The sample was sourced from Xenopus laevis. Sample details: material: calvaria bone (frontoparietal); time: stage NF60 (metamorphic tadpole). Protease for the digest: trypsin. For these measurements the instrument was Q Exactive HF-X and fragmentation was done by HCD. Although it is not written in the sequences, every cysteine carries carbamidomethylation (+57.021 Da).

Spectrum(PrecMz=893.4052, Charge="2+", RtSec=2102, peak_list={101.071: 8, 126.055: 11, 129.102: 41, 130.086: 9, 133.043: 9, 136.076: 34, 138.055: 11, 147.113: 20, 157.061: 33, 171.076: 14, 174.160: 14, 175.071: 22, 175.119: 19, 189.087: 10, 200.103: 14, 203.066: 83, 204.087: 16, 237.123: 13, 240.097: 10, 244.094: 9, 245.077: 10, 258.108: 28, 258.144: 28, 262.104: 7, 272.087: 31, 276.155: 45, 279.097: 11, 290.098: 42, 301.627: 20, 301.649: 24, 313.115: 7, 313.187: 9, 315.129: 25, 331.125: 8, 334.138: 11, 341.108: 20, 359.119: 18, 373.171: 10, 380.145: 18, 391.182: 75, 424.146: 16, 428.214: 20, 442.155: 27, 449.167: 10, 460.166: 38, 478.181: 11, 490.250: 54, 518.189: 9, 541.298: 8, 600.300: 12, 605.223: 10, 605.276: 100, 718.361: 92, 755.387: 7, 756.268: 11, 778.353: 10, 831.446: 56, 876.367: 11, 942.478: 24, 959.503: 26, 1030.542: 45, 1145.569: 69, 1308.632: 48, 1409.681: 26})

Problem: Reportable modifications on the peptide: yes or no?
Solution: No, nothing to report.

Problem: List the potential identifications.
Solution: SDSSTYDAQIIDVDEK (99%)

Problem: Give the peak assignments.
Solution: y1 = 147.113 | y2 = 276.155 | y3 = 391.182 | y4 = 490.250 | y5 = 605.276 | y6 = 718.361 | y7 = 831.446 | y8 = 959.503 | y9 = 1030.542 | y10 = 1145.569 | y11 = 1308.632 | y12 = 1409.681 | b2 = 203.066 | b3 = 290.098 | b5 = 478.181 | b7 = 756.268 | y1-H2O = 129.102 | y1-NH3 = 130.086 | y2-H2O = 258.144 | y3-H2O = 373.171 | y8-NH3 = 942.478 | b3-H2O = 272.087 | b4-H2O = 359.119 | b5-H2O = 460.166 | a2 = 175.071 | a3 = 262.104 | int. ST-H2O = 171.076 | int. ST = 189.087 | int. AQ = 200.103 | int. DE = 245.077 | int. YD = 279.097 | int. AQI = 313.187 | int. DAQ = 315.129 | int. TYD = 380.145 | int. DAQI = 428.214 | Q immonium = 101.071 | Y immonium = 136.076

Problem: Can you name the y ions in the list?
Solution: y1, y2, y3, y4, y5, y6, y7, y8, y9, y10, y11 and y12.